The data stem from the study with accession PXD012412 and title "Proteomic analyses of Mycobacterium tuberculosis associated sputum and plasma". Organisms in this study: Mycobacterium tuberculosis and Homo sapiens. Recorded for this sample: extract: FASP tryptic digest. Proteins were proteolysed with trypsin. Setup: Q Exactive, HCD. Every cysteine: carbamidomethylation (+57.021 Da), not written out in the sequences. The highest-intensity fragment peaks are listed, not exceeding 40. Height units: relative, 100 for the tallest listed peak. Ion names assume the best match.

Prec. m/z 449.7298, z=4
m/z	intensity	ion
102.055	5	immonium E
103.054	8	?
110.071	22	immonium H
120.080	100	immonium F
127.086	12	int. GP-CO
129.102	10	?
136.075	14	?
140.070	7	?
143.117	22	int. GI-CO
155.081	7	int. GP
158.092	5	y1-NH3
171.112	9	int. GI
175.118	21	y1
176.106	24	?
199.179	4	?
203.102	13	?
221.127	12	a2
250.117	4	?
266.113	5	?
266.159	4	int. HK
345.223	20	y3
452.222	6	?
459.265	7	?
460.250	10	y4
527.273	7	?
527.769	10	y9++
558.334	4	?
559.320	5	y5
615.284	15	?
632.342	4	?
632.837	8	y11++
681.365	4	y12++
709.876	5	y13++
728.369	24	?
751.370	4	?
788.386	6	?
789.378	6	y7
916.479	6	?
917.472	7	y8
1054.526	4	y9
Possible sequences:
1. FTEGPPLHKDDVN(deam)GIR (highly likely)
PTMs: deamidation on N13
Formula: C79H122N22O26
Matched intensity: 64%
Bonds covered: 10 of 15
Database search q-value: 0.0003
From protein: Matrix metalloproteinase-9 (MMP9, P14780)
Location: 425-440
Measured neutral mass: 1794.890 Da